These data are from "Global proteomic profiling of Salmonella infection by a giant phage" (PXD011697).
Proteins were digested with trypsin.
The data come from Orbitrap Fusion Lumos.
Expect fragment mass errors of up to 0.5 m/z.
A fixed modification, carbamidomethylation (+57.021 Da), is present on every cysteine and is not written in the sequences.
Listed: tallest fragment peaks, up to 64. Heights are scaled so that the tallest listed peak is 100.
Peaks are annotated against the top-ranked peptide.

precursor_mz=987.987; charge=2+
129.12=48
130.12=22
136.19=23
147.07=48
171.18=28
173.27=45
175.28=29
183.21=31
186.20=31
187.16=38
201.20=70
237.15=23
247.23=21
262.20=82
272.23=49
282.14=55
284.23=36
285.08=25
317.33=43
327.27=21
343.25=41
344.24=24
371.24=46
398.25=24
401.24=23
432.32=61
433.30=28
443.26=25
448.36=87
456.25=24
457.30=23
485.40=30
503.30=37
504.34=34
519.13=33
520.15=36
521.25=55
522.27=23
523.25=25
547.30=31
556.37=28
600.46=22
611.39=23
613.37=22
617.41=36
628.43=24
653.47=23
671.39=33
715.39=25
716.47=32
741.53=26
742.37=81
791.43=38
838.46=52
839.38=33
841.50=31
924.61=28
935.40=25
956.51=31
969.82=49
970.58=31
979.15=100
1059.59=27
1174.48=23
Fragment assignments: p-H2O++ 979.15, y4+ 448.36, y2+ 262.20, b2+ 201.20, b3-H2O+ 282.14, y16++ 838.46, a3+ 272.23, y1+ 147.07, y1-H2O+ 129.12, a2+ 173.27, y5+ 547.30, b2-H2O+ 183.21, y9+ 1059.59, y10+ 1174.48, b4+ 401.24, immonium Y 136.19
Assignment: VTVTGGTGKDGYYEVSVDK
ID confidence: almost certain, 99%
Elemental formula: C86H135N21O32
Calculated mass: 1973.9582 Da
Share of listed intensity explained: 34%
Cleavages seen: 9 of 18
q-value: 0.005
Measured neutral mass: 1973.959 Da